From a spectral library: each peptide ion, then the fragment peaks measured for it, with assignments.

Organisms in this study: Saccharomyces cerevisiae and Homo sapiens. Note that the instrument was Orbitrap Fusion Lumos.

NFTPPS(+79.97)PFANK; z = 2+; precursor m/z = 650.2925
120.081|23 "F immonium";
127.087|12;
129.103|36 "y1-H2O";
130.087|10 "y1-NH3";
136.076|12;
141.103|11;
147.113|17 "y1";
155.082|16;
167.082|12;
169.098|15;
169.134|20;
173.129|12;
175.119|11;
178.272|100;
197.129|14;
201.124|24;
216.099|11;
226.119|21;
234.125|31 "a2";
238.119|10;
239.096|23;
245.093|14 "b2-NH3";
254.162|11;
262.119|39 "b2";
295.141|13;
300.193|11;
313.152|36;
341.019|15;
352.164|12;
355.071|37;
359.030|89;
363.167|13 "b3";
370.173|13;
394.221|20;
429.090|47;
456.234|13;
469.213|18 "y8²⁺";
469.715|18 "y8²⁺ isotope";
472.289|14;
553.373|29;
576.315|17 "y5";
592.311|11;
601.314|21;
617.363|11;
645.336|13 "y6-H3PO4";
671.813|23;
673.328|10;
703.390|10;
720.801|28;
734.326|11;
742.391|16 "y7-H3PO4";
786.375|10;
839.443|27 "y8-H3PO4";
849.350|11;
871.458|16;
888.472|18;
889.475|24;
912.420|11;
919.411|12 "y8-H2O";
937.421|31 "y8";
940.485|12 "y9-H3PO4";
962.434|26;
969.442|20;
987.453|18
Probability: 99%

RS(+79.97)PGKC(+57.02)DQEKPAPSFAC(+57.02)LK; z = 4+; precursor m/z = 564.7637
167.082|7 "int PS-H2O";
169.097|11 "int PA";
175.119|7;
185.093|9 "int PS";
226.131|6 "b2-H3PO4";
240.135|8;
260.198|7 "y2";
296.125|21;
324.108|45 "b2";
380.205|8 "b4-H3PO4";
383.658|6 "b6²⁺";
392.183|11 "b7-H3PO4²⁺";
411.714|69 "y7²⁺";
417.218|7;
420.229|14 "y3";
436.888|5;
441.173|7 "b7²⁺";
446.221|7;
446.556|8;
455.201|8 "b11³⁺";
460.953|6;
469.548|7;
477.003|10;
478.183|14 "b4";
478.880|14 "b12³⁺";
491.267|30 "y4";
501.900|8;
508.300|9 "b5-H3PO4";
520.734|10 "b9-H3PO4²⁺";
532.268|9;
535.769|8;
540.272|29 "prec-H3PO4⁴⁺";
540.522|27 "prec-H3PO4⁴⁺ isotope";
544.775|7;
545.024|7;
560.264|8 "prec-H2O⁴⁺";
560.512|9 "prec-NH3⁴⁺";
560.763|11 "prec-NH3⁴⁺ isotope";
580.279|6;
584.783|19 "b10-H3PO4²⁺";
589.599|6;
606.280|12 "b5";
620.301|10;
633.770|13 "b10²⁺";
637.292|6;
638.335|34 "y5";
644.985|14 "y17³⁺";
668.827|28 "b12-H3PO4²⁺";
677.831|5;
680.350|6;
717.816|17 "b12²⁺";
720.325|7;
725.367|62 "y6";
745.872|11 "y13²⁺";
783.356|6 "b7-H3PO4";
822.419|100 "y7";
825.888|8 "y14²⁺";
826.387|11 "y14²⁺ isotope";
833.428|22;
881.336|6 "b7";
893.457|12 "y8";
990.512|33 "y9";
1040.460|7 "b9-H3PO4";
1111.530|6
Probability: 99%

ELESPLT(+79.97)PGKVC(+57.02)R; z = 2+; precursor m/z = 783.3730
136.076|6;
147.113|9;
175.119|12 "y1";
178.278|5;
183.149|8;
197.129|9;
199.072|5 "int ES-H2O";
201.087|7;
204.087|5;
215.140|26 "a2";
217.082|5 "int ES";
225.124|9 "b2-H2O";
234.145|7;
243.135|15 "b2";
272.173|8;
294.182|19;
335.151|5 "y2";
354.167|7 "b3-H2O";
372.178|8 "b3";
381.214|8;
392.159|6 "int PLT(+79.97)";
395.205|7;
400.218|15 "y7-H3PO4²⁺";
434.220|12 "y3";
448.258|5;
459.211|5 "b4";
465.203|6;
487.215|12;
505.286|24 "y9-H3PO4²⁺";
548.804|18 "y10-H3PO4²⁺";
554.275|27 "y9²⁺";
562.315|5 "y4";
597.792|15 "y10²⁺";
605.332|5;
613.325|6 "y11-H3PO4²⁺";
619.337|7 "y5";
625.325|15;
652.343|11;
653.306|7 "y11-H2O²⁺";
716.389|100 "y6";
716.876|6;
725.382|47;
725.456|6;
729.804|9;
734.384|44 "prec-H3PO4²⁺";
750.407|5;
750.735|6;
751.072|6;
752.386|5 "b7-H3PO4";
765.366|6;
774.369|15 "prec-H2O²⁺";
799.426|23 "y7-H3PO4";
810.828|8;
820.431|10;
891.856|11;
912.512|8 "y8-H3PO4";
940.502|5;
949.476|9;
1009.564|31 "y9-H3PO4";
1027.576|5;
1055.520|7;
1096.596|13 "y10-H3PO4";
1107.542|13 "y9";
1225.635|10 "y11-H3PO4"
Probability: 99%